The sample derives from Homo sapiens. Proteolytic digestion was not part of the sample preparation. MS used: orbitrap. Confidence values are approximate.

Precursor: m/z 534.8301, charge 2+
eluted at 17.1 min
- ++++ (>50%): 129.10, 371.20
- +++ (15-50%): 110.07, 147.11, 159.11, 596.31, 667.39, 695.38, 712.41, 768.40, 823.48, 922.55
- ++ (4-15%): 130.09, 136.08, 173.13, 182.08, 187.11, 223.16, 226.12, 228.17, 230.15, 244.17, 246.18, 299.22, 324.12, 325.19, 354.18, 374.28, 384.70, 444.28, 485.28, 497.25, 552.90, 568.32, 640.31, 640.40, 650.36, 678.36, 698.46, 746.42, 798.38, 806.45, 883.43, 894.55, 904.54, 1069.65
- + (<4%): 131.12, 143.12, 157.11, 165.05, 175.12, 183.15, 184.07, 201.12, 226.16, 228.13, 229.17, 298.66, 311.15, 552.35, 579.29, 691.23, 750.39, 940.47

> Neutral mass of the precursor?
First m/z − 1.00728, then × 2: 1067.646 Da.

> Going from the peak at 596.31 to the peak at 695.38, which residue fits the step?
A gap of 99.07 fits valine (V), residue mass 99.07.

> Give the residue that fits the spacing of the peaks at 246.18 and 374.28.
The interval measures 128.10 and matches lysine (K), residue mass 128.09.

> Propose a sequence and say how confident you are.
#1 RVDPQVKVK	99%

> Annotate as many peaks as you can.
129.10 y1-H2O+
130.09 y1-NH3+
147.11 y1+
226.12 b4-NH3++
228.13 internal QV
228.17 y2-H2O+
246.18 y2+
298.66 b5++
325.19 internal PQV
354.18 b3-NH3+
371.20 b3+
374.28 y3+
552.35 internal PQVKV
568.32 a5+
579.29 b5-NH3+
596.31 b5+
667.39 a6+
678.36 b6-NH3+
695.38 b6+
698.46 y6+
806.45 b7-NH3+
823.48 b7+
894.55 a8+
904.54 b8-H2O+
922.55 b8+

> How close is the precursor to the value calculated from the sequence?
The error is +0.5 ppm, given a calculated m/z of 534.8298.

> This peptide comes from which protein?
Actin filament-associated protein 1-like 1 (AFAP1L1, Q8TED9), residues 591 to 599.